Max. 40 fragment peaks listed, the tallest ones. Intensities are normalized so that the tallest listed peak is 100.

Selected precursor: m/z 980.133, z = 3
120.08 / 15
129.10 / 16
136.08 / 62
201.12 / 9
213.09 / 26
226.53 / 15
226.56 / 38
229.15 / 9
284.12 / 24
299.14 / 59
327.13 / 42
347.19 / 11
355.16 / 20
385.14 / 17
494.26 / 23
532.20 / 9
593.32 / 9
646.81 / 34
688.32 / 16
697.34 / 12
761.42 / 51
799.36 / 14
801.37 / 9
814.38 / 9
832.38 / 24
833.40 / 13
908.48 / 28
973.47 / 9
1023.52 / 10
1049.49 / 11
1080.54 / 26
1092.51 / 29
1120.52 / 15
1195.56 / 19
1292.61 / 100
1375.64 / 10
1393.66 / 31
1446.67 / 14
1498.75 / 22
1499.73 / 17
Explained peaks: 347.19 (y3); 494.26 (y4); 593.32 (y5); 761.42 (y7); 908.48 (y8); 1023.52 (y9); 1080.54 (y10); 1195.56 (y11); 1292.61 (y12); 646.81 (y12++); 1393.66 (y13); 697.34 (y13++); 327.13 (b2); 832.38 (b6); 1092.51 (b8); 1375.64 (b11); 688.32 (b11++); 1446.67 (b12); 129.10 (y1-H2O); 814.38 (b6-H2O); 299.14 (a2); 201.12 (internal-VT); 213.09 (internal-PD); 284.12 (internal-PDA); 355.16 (internal-PDAA); 385.14 (internal-PDGD); 532.20 (internal-PDGDF); 120.08 (Imm-F); 136.08 (Imm-Y)
Match: YYFTKEPYPDAAVTPDGDFPAVFAEK (prob. 99%)
Elemental formula: C140H192N28O42
Share of listed intensity explained: 81%
Cleavages seen: 15 of 25
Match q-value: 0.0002
Order not fixed by the main ion series: F3-E6, P7-Y8, P9-A11, P20-A21, A24-K26

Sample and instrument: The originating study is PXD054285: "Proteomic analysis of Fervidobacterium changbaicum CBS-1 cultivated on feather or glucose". Sample species: Fervidobacterium changbaicum. The sample: strain: CBS-1; genome: CP026721. Digest: trypsin. Spectrometer: Orbitrap Exploris 480.